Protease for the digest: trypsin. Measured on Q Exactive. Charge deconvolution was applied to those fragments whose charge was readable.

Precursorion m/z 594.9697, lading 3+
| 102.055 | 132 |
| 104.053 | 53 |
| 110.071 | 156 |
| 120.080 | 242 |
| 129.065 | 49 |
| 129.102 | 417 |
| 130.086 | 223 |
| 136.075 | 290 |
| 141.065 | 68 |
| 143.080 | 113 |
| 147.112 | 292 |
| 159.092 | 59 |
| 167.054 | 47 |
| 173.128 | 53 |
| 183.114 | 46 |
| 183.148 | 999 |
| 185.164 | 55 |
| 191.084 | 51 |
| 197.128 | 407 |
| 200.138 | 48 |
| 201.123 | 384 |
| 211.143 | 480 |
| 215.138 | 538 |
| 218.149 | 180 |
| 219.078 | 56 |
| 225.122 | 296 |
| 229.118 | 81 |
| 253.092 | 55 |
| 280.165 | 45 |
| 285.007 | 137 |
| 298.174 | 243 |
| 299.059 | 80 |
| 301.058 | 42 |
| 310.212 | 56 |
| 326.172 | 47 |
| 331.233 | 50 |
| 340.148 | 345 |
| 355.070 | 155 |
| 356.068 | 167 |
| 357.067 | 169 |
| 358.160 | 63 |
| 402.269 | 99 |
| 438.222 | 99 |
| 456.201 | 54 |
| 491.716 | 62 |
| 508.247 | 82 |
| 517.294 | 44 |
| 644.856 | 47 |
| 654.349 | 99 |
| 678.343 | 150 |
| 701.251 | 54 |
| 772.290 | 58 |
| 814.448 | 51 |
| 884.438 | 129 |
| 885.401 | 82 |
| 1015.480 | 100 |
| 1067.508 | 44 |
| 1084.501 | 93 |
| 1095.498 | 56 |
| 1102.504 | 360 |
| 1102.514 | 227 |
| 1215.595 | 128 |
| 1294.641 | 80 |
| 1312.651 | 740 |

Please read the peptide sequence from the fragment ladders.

Precursor m/z 594.9697, charge 3+, neutral mass 1781.887 Da.

y series | from C-terminus | start H2O + H+ (19.018):
y1 147.112: +128.094 = K
y2 218.149: +71.037 = A
y3 331.233: +113.084 = L/I
y4 402.269: +71.036 = A
y5 517.294: +115.025 = D
y6 654.349: +137.055 = H
y8 884.438: +230.089 = maybe E + T, or M + V; order not shown
y9 1015.480: +131.042 = M
y10 1102.514: +87.034 = S
y11 1215.595: +113.081 = L/I
y12 1312.651: +97.056 = P
Interval from the last y ion to the full peptide (MH+): 470.24 = an unresolved gap

Combined: [470.24 Da]PLSM[230.089 Da]HDALAK. These steps give only the mass of each gap. Leu and Ile weigh the same, so both are written L.

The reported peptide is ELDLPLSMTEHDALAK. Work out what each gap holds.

Gap 470.24 -> ELDL (470.238)
Gap 230.089 -> TE (230.090)
Peptide mass: 1781.887 Da (calculated).

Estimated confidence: very high, 99%
Peaks accounted for: 183.148 = internal-LP-CO, 1312.651 = y12, 215.138 = a2, 211.143 = internal-LP, 129.102 = y1-H2O, 201.123 = y2-NH3, 340.148 = b3-H2O, 225.122 = b2-H2O, 147.112 = y1, 298.174 = internal-PLS, 1102.514 = y10, 130.086 = y1-NH3, 218.149 = y2, 110.071 = immonium H, 102.055 = a1, 884.438 = y8, 1215.595 = y11, 1015.480 = y9, 654.349 = y6, 402.269 = y4, 1084.501 = y10-H2O, 508.247 = y9++, 229.118 = internal-LD, 1294.641 = y12-H2O, 358.160 = b3, 219.078 = internal-SM, 253.092 = internal-HD, 104.053 = immonium M, 191.084 = internal-SM-CO, 331.233 = y3, 200.138 = y2-H2O, 280.165 = internal-PLS-H2O, 517.294 = y5